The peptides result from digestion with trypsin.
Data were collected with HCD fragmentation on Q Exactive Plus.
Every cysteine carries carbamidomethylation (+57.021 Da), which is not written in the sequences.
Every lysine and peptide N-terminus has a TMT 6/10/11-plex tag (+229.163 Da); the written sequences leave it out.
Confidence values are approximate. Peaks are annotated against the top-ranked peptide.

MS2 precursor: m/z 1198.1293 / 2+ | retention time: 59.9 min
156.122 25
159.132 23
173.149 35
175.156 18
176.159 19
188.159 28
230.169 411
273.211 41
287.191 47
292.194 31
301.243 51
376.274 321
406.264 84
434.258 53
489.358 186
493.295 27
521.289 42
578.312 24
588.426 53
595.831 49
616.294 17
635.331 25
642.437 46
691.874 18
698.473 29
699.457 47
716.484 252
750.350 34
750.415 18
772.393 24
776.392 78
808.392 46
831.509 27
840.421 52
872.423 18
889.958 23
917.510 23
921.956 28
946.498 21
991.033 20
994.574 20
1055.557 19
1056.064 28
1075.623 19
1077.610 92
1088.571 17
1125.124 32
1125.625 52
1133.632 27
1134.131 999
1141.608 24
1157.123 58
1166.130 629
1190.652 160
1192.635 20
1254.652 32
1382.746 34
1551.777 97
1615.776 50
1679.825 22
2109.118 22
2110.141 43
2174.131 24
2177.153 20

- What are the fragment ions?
  376.274: y1; 489.358: y2; 588.426: y3; 716.484: y4; 831.509: y5; 994.574: y6; 1141.608: y7; 287.191: b1; 434.258: b2; 521.289: b3; 578.312: b4; 635.331: b5; 1254.652: b8; 698.473: y4-H2O; 699.457: y4-NH3; 1077.610: y7-CH4SO; 1192.635: y8-CH4SO; 1075.623: b7-CH4SO; 1190.652: b8-CH4SO; 1615.776: b11-CH4SO; 406.264: a2; 493.295: a3; 1166.130: precursor-CH4SO++; 230.169: intact tag

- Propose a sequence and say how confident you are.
  GFSGGM[+15.9949]KDM[+15.9949]YDQVLK
How sure: 99%

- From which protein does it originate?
  Acetyl-CoA carboxylase 1 (Acaca, Q5SWU9), residues 2047 to 2061.

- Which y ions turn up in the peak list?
  y1, y2, y3, y4, y5, y6 and y7.

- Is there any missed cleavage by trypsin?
  The missed-cleavage count is 1, with no cut after K7.

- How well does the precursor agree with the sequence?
  The theoretical m/z is 1198.1339, which gives an error of -3.8 ppm.